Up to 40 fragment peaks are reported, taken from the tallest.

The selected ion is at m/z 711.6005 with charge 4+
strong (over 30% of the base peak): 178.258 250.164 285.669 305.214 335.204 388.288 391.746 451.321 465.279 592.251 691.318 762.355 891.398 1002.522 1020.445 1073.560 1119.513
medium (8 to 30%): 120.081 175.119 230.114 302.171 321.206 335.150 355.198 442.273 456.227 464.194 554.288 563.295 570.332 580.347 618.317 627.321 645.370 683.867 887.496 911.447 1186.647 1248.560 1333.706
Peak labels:
* 175.12 = y1
* 305.21 = tag ion
* 335.15 = y2
* 355.20 = b3 2+
* 456.23 = b5 2+
* 464.19 = y3
* 554.29 = b7-H2O 2+
* 563.30 = b7 2+
* 580.35 = b2
* 592.25 = y4
* 618.32 = b8-H2O 2+
* 627.32 = b8 2+
* 683.87 = b9 2+
* 691.32 = y5
* 762.36 = y6
* 891.40 = y7
* 911.45 = b5
* 1020.45 = y8
* 1119.51 = y9
* 1248.56 = y10
Leading candidate: K(+304.21)M(+15.99)ESDLTQLQTEVEEAVQEC(+57.02)R
Posterior probability: 0.85
Close rivals: (+304.21)-KM(+15.99)ESDLTQLQTEVEEAVQEC(+57.02)R (0.10)
Positional isomers that this scan does not fully resolve.
Molecular formula: C110[13C]7H196N30[15N]2O45S2
Precursor error: +2.8 ppm
Cleavages seen: 16 of 20
Source protein: Myosin-6 (Myh6, Q02566)
Precursor neutral mass: 2842.373 Da

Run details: Derived from Mus musculus. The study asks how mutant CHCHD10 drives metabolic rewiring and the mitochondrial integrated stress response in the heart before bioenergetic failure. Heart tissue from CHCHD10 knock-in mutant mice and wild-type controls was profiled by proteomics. Recorded for this sample: material: heart. Digestion protease: trypsin. The spectra come from Orbitrap Fusion Lumos, and fragmentation was by HCD.